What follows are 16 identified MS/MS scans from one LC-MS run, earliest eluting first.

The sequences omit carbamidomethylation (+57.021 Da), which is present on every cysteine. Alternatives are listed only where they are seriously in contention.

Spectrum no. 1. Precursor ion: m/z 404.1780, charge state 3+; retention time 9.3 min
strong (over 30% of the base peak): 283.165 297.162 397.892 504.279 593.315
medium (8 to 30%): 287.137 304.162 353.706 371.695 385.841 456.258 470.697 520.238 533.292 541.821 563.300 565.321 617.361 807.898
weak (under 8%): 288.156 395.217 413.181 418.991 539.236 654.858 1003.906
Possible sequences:
1. GNVDM[Oxidation]DMKER: 85%
2. GNVDMDM[Oxidation]KER: 5%
PTMs: oxidation on M5; Formula: C46H79N15O19S2; Monoisotopic mass: 1209.5118 Da; Bond coverage: 5 of 9; Measured neutral mass: 1209.512 Da; Order not fixed by the main ion series: G1-N2, M5-D6, M7-K8, E9-R10
Identified fragments, assuming the first: {"y2-NH3": 287.137, "y2": 304.162, "y6^2": 413.181, "y7^2": 470.697, "y8^2": 520.238, "y4": 563.300}
Probably mixed in: LRGEHLTVER (3+, m/z 403.89): b4 456.258, y4 504.279, b5 593.315, y5 617.361

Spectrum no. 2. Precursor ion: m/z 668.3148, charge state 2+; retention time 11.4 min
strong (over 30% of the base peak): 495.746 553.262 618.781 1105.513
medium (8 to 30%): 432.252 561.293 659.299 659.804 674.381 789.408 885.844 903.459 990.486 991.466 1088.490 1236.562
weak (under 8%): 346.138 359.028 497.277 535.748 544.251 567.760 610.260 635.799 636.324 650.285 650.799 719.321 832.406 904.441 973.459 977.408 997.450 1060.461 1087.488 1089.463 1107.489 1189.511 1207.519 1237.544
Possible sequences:
1. VMDSNDLEREK: 99%
PTMs: none; Formula: C53H90N16O22S; Monoisotopic mass: 1334.6136 Da; Bond coverage: 10 of 10; Measured neutral mass: 1334.615 Da; Order not fixed by the main ion series: none
Identified fragments: {"b3": 346.138, "y3": 432.252, "y8^2": 495.746, "y9-H2O^2": 544.251, "y9^2": 553.262, "y4": 561.293, "y10-NH3^2": 610.260, "y10^2": 618.781, "parent-H2O^2": 659.299, "parent-NH3^2": 659.804, "y5": 674.381, "y6": 789.408, "y7": 903.459, "y8-NH3": 973.459, "y8": 990.486, "b9": 1060.461, "y9-H2O": 1087.488, "y9-NH3": 1088.490, "y9": 1105.513, "b10": 1189.511, "y10": 1236.562}

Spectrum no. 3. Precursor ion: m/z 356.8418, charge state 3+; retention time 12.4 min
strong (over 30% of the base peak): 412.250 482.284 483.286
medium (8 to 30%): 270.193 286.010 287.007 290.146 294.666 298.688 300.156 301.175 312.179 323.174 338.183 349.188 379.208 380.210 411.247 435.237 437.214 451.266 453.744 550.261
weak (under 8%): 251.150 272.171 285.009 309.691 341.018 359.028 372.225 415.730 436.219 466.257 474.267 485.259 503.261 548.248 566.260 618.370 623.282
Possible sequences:
1. KYGPGEFDR: 90%
PTMs: none; Formula: C48H69N13O15; Monoisotopic mass: 1067.5036 Da; Bond coverage: 5 of 8; Measured neutral mass: 1067.504 Da; Order not fixed by the main ion series: K1-G3, D8-R9
Identified fragments: {"y2": 290.146, "b3": 349.188, "y3": 437.214, "b5": 503.261, "y4-H2O": 548.248, "y4": 566.260, "y5": 623.282}

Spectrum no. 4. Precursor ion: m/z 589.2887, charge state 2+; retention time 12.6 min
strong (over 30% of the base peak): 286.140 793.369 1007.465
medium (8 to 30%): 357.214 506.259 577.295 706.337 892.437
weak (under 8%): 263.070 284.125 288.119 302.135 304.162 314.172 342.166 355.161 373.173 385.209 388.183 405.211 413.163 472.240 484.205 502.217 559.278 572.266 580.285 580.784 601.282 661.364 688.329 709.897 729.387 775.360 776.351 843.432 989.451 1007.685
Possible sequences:
1. AVDVSEATTER: 99%
PTMs: none; Formula: C47H80N14O21; Monoisotopic mass: 1176.5622 Da; Bond coverage: 8 of 10; Measured neutral mass: 1176.563 Da; Order not fixed by the main ion series: A1-V2, E10-R11
Identified fragments: {"internal-DVS-H2O": 284.125, "b3": 286.140, "internal-SEA": 288.119, "internal-DVS": 302.135, "y2": 304.162, "internal-VDV": 314.172, "a4": 357.214, "b4": 385.209, "y3-NH3": 388.183, "y3": 405.211, "b5": 472.240, "y4": 506.259, "y5": 577.295, "parent-H2O^2": 580.285, "b6": 601.282, "y6-H2O": 688.329, "y6": 706.337, "y7-H2O": 775.360, "y7": 793.369, "y8": 892.437, "y9-H2O": 989.451, "y9": 1007.465}

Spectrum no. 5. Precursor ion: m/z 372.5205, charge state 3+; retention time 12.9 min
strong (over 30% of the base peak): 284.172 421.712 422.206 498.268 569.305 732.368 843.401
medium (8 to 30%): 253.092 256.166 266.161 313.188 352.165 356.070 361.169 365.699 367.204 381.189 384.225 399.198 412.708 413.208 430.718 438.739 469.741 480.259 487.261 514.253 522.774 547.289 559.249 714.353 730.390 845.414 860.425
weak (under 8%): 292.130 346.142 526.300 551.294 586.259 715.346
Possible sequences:
1. AQADGFEHIK: 85%
2. AQADGFEIHK: 5%
PTMs: none; Formula: C49H74N14O16; Monoisotopic mass: 1114.5407 Da; Bond coverage: 3 of 9; Measured neutral mass: 1114.540 Da; Order not fixed by the main ion series: A1-A3, G5-F6, E7-K10
Identified fragments, assuming the first: {"y6^2": 365.699, "y9-NH3^2": 514.253, "y4": 526.300, "y6": 730.390, "y7": 845.414}
Probably mixed in: AAIQYAVDHK (3+, m/z 372.53): b3 256.166, y2 284.172, b4 384.225, y3 399.198, y4 498.268, b5 547.289, y5 569.305, y6 732.368, y7 860.425

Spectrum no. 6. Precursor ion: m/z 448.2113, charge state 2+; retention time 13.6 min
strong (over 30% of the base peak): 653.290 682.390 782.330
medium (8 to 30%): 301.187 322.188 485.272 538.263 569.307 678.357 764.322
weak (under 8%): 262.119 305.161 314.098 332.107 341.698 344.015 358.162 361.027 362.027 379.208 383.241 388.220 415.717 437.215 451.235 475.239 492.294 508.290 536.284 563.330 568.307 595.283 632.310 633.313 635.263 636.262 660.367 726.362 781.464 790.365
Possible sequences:
1. LEDSEFR: 99%
PTMs: none; Formula: C38H58N10O15; Monoisotopic mass: 894.4083 Da; Bond coverage: 5 of 6; Measured neutral mass: 894.408 Da; Order not fixed by the main ion series: F6-R7
Identified fragments: {"y2-NH3": 305.161, "internal-EDS-H2O": 314.098, "y2": 322.188, "internal-EDS": 332.107, "b3": 358.162, "y3": 451.235, "y4": 538.263, "y5-NH3": 636.262, "y5": 653.290, "y6-H2O": 764.322, "y6": 782.330}
Probably mixed in: NFM[Oxidation]PSPGK (2+, m/z 447.21): b2 262.119, y3 301.187, y4 388.220, y5 485.272, y6 632.310

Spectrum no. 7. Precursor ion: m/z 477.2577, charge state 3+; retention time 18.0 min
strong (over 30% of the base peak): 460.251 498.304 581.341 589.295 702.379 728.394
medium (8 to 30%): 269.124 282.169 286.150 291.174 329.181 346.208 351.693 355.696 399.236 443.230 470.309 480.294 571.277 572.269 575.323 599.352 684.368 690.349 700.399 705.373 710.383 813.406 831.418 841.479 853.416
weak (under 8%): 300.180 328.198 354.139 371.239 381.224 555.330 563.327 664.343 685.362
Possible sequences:
1. ERLVTELENQAK: 99%
PTMs: none; Formula: C60H104N18O22; Monoisotopic mass: 1428.7573 Da; Bond coverage: 8 of 11; Measured neutral mass: 1428.751 Da; Order not fixed by the main ion series: E1-R2, Q10-K12
Identified fragments: {"b2-NH3": 269.124, "b2": 286.150, "b5-H2O^2": 291.174, "b5^2": 300.180, "y3-H2O": 328.198, "y3-NH3": 329.181, "y3": 346.208, "y6^2": 351.693, "b6-H2O^2": 355.696, "a3": 371.239, "b3-H2O": 381.224, "b3": 399.236, "y4-NH3": 443.230, "y4": 460.251, "a4": 470.309, "b4-H2O": 480.294, "b4": 498.304, "y5-NH3": 572.269, "b5-H2O": 581.341, "y5": 589.295, "b5": 599.352, "y6-H2O": 684.368, "a6": 700.399, "y6": 702.379, "b6-H2O": 710.383, "b6": 728.394, "y7-H2O": 813.406, "y7": 831.418, "b7": 841.479}

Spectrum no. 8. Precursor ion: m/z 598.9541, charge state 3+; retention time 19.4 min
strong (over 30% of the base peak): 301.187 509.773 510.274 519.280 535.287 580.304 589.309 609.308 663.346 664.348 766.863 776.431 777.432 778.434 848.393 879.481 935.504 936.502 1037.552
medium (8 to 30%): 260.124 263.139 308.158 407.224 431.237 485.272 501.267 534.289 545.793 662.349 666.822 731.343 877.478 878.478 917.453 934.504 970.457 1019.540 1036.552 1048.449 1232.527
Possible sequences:
1. VYAEDPSRNFMPSPGK: 90%
PTMs: none; Formula: C79H119N21O25S; Monoisotopic mass: 1793.8407 Da; Bond coverage: 7 of 15; Measured neutral mass: 1793.840 Da; Order not fixed by the main ion series: P6-M11, P12-S13, P14-K16
Identified fragments: {"b2": 263.139, "y3": 301.187, "y5": 485.272, "y11^2": 609.308, "y12^2": 666.822, "y13^2": 731.343, "y14^2": 766.863, "y15^2": 848.393}

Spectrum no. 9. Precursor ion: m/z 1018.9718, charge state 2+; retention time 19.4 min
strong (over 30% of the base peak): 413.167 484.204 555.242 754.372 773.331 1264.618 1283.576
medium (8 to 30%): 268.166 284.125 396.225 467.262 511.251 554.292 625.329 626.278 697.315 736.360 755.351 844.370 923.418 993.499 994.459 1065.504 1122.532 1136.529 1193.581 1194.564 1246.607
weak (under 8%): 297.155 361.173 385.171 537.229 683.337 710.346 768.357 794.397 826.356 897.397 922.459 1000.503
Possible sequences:
1. GAAPVASAEPAAEAAPEGEAAAE: 99%
PTMs: none; Formula: C85H133N23O35; Monoisotopic mass: 2035.9334 Da; Bond coverage: 12 of 22; Measured neutral mass: 2035.929 Da; Order not fixed by the main ion series: G1-P4, P10-A11, P16-E19, A20-E23
Identified fragments: {"internal-APV": 268.166, "internal-PEG": 284.125, "b4": 297.155, "y4": 361.173, "internal-SAEP": 385.171, "b5": 396.225, "internal-PEGE": 413.167, "b6": 467.262, "internal-PEGEA": 484.204, "internal-PAAEAA": 511.251, "b7": 554.292, "internal-PEGEAA": 555.242, "b8": 625.329, "b9-H2O": 736.360, "b9": 754.372, "y8": 773.331, "y9-H2O": 826.356, "y9": 844.370, "y10-H2O": 897.397, "b11": 922.459, "b12": 993.499, "b13": 1122.532, "b14": 1193.581, "b15-H2O": 1246.607, "b15": 1264.618, "y14": 1283.576}

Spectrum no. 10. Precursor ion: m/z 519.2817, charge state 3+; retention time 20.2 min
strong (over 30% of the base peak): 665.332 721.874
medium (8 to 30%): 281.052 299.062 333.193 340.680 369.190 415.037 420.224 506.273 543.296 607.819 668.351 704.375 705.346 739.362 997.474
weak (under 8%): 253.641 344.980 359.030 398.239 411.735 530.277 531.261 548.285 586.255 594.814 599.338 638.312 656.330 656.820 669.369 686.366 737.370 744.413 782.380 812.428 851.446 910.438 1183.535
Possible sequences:
1. LLDEARNPVQSWK: 90%
PTMs: none; Formula: C69H110N20O21; Monoisotopic mass: 1554.8154 Da; Bond coverage: 8 of 12; Measured neutral mass: 1554.823 Da; Order not fixed by the main ion series: A5-N7, P8-V9, W12-K13
Identified fragments: {"y2": 333.193, "y3": 420.224, "y4-H2O": 530.277, "y4-NH3": 531.261, "y9^2": 543.296, "y4": 548.285, "y10^2": 607.819, "y11-H2O^2": 656.330, "y11-NH3^2": 656.820, "y11^2": 665.332, "y12^2": 721.874, "y6": 744.413, "b7": 812.428}

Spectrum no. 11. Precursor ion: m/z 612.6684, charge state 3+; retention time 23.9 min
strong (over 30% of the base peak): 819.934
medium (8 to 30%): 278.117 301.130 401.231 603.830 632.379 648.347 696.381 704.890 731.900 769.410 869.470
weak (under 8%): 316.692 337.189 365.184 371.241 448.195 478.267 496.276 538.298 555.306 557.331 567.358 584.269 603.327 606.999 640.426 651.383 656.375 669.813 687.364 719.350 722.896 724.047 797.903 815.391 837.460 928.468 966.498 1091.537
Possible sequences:
1. ARTELEDLYLPYKPK: 90%
PTMs: none; Formula: C85H134N20O25; Monoisotopic mass: 1834.9829 Da; Bond coverage: 4 of 14; Measured neutral mass: 1834.983 Da; Order not fixed by the main ion series: A1-D7, P11-K15
Identified fragments: {"y5^2": 316.692, "parent-NH3^3": 606.999, "y5": 632.379, "b7": 815.391, "b8": 928.468, "b9": 1091.537}

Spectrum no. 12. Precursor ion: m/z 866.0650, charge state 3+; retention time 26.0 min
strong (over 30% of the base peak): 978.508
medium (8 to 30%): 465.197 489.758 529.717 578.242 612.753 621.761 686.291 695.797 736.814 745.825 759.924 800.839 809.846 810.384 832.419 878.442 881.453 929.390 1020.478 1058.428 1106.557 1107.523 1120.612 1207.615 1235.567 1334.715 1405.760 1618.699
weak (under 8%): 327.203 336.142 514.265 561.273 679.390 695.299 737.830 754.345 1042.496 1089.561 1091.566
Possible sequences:
1. RYGHNEGDEPSFTQPAMYDIIR: 90%
PTMs: none; Formula: C113H166N32O37S; Monoisotopic mass: 2595.1812 Da; Bond coverage: 9 of 21; Measured neutral mass: 2595.173 Da; Order not fixed by the main ion series: R1-D8, A16-M17, Y18-R22
Identified fragments: {"b8^2": 465.197, "y8^2": 489.758, "b9^2": 529.717, "b10^2": 578.242, "b11-H2O^2": 612.753, "b11^2": 621.761, "y5": 679.390, "b12-H2O^2": 686.291, "b12^2": 695.299, "b12^2 M+1": 695.797, "b13-H2O^2": 736.814, "b13^2": 745.825, "b14-H2O^2": 800.839, "b14^2": 809.846, "y7": 881.453, "b8": 929.390, "y8": 978.508, "b9": 1058.428, "y9": 1106.557, "y10": 1207.615, "b14": 1618.699}

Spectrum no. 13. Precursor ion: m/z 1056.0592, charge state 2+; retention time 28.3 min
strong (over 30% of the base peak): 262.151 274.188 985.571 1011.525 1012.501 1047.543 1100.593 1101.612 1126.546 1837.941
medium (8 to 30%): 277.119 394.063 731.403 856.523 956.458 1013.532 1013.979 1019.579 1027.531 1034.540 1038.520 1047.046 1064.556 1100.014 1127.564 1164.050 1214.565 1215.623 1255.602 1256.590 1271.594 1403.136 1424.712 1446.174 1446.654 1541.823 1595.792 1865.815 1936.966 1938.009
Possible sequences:
1. GREVQGGVLDDEALGVIEVR: 90%
PTMs: none; Formula: C89H151N27O32; Monoisotopic mass: 2110.1018 Da; Bond coverage: 9 of 19; Measured neutral mass: 2110.104 Da; Order not fixed by the main ion series: R2-Q5, G6-L9, A13-V16, I17-E18
Identified fragments: {"y2": 274.188, "y8": 856.523, "y9": 985.571, "b10": 1011.525, "y19^2": 1027.531, "parent-H2O^2": 1047.046, "parent-NH3^2": 1047.543, "y10": 1100.593, "b11": 1126.546, "y11": 1215.623, "b12": 1255.602, "y15": 1541.823, "b16": 1595.792, "b18": 1837.941, "b19": 1936.966}

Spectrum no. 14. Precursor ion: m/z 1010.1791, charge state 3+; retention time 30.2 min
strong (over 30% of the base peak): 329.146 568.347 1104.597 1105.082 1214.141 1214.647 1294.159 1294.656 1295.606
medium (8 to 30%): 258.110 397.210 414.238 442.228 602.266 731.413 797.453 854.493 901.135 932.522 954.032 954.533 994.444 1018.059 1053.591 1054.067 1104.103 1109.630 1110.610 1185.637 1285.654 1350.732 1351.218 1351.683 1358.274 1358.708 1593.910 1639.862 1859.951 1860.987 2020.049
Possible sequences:
1. GAEALCGYTAQEALGGGLTVHQLYPPGVAK: 90%
PTMs: only the fixed ones; Formula: C134H210N36O42S; Monoisotopic mass: 3027.5124 Da; Bond coverage: 13 of 29; Measured neutral mass: 3027.515 Da; Order not fixed by the main ion series: G1-E3, E12-L14, G15-V20, H21-L23, P25-K30
Identified fragments: {"b3": 258.110, "b4": 329.146, "y8-NH3^2": 414.238, "b5": 442.228, "y6": 568.347, "b6": 602.266, "y7": 731.413, "y16^2": 797.453, "y19^2": 954.032, "y19^2 M+1": 954.533, "b10": 994.444, "y20^2": 1018.059, "y21^2": 1053.591, "y22^2": 1104.103, "y22^2 M+1": 1104.597, "y10": 1109.630, "y23^2": 1185.637, "y24^2": 1214.141, "y24^2 M+1": 1214.647, "y25-NH3^2": 1285.654, "y25^2": 1294.159, "y25^2 M+1": 1294.656, "y16": 1593.910}

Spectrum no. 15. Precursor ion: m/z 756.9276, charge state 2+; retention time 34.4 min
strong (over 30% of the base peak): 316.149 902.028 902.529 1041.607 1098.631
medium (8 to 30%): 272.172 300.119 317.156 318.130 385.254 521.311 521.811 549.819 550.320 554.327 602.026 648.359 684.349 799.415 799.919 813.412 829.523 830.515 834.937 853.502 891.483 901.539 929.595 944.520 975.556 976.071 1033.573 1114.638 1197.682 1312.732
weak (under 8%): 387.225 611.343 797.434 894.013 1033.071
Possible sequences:
1. TVDVGPGEFIIIPR: 90%
PTMs: none; Formula: C70H113N17O20; Monoisotopic mass: 1511.8348 Da; Bond coverage: 6 of 13; Measured neutral mass: 1511.841 Da; Order not fixed by the main ion series: T1-V2, P6-I11, P13-R14
Identified fragments: {"y2": 272.172, "b3": 316.149, "y3": 385.254, "y9^2": 521.311, "y10^2": 549.819, "y10^2 M+1": 550.320, "y12-NH3^2": 648.359, "y9": 1041.607, "y10": 1098.631, "y11": 1197.682, "y12": 1312.732}

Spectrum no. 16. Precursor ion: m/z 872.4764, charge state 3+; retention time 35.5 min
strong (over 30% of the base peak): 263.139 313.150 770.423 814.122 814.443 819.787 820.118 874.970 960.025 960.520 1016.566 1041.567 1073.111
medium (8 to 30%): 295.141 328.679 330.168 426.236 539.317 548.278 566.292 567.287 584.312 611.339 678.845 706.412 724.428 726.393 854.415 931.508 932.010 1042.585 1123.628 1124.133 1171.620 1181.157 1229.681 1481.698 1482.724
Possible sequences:
1. SAPNTIIGLGALTDHIATVPQLDAAR: 90%
PTMs: none; Formula: C114H191N33O37; Monoisotopic mass: 2614.4079 Da; Bond coverage: 9 of 25; Measured neutral mass: 2614.407 Da; Order not fixed by the main ion series: S1-A2, P3-N4, G10-I16, A17-V19, P20-R26
Identified fragments: {"internal-PNT-H2O": 295.141, "internal-PNT": 313.150, "internal-LTD": 330.168, "y8-H2O^2": 426.236, "internal-PNTII": 539.317, "b6-H2O": 566.292, "b6-NH3": 567.287, "b6": 584.312, "y7": 770.423, "b17-H2O^2": 814.443, "y24^3": 819.787, "y24^3 M+1": 820.118, "y17^2": 874.970, "y18^2": 931.508, "y18^2 M+1": 932.010, "y19^2": 960.025, "y19^2 M+1": 960.520, "y20^2": 1016.566, "y10": 1041.567, "y21^2": 1073.111, "y22^2": 1123.628, "y22^2 M+1": 1124.133}

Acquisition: The sample analysed here came from Myxococcus xanthus DK 1622. Recorded for this sample: strain: DK1622 background; material: cells. Protein digestion was performed with trypsin. These are HCD spectra acquired on Orbitrap Exploris 480.